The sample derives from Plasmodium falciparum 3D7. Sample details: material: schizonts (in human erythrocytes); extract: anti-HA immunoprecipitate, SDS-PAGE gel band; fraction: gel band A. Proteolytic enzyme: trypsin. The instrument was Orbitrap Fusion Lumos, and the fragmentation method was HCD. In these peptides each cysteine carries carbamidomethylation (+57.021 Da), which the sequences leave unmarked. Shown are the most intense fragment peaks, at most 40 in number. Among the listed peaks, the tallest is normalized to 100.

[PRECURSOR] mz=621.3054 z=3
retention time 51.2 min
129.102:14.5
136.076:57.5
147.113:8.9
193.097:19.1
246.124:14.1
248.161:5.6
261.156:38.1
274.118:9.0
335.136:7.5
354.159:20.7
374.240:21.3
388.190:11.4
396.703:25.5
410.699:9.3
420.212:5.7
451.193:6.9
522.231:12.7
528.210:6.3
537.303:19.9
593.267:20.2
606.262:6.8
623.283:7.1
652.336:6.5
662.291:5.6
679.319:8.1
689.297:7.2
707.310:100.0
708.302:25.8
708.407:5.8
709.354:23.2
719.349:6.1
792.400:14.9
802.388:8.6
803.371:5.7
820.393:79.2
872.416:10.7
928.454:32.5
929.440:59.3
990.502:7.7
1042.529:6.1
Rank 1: TPDHAANIIGYGN[+0.9840]YINK
Posterior probability: 98%
Error: -3.4 ppm
Intensity explained: 75%
Bonds covered: 13 of 16
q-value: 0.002
Source protein: Serine-repeat antigen protein 6 (SERA6, Q9TY96)
Species: Plasmodium falciparum
Neutral mass: 1860.894 Da
Order not fixed by the main ion series: T1-H4
Peak identities:
129.102	y1-H2O
136.076	imm(Y)
147.113	y1
261.156	y2
354.159	b7 2+
374.240	y3
410.699	b8 2+
451.193	b4
522.231	b5
537.303	y4
593.267	b6
606.262	internal PDHAAN
652.336	y5
679.319	a7
689.297	b7-H2O
707.310	b7
709.354	y6
792.400	a8
802.388	b8-H2O
803.371	b8-NH3
820.393	b8
872.416	y7
929.440	y8
990.502	b10
1042.529	y9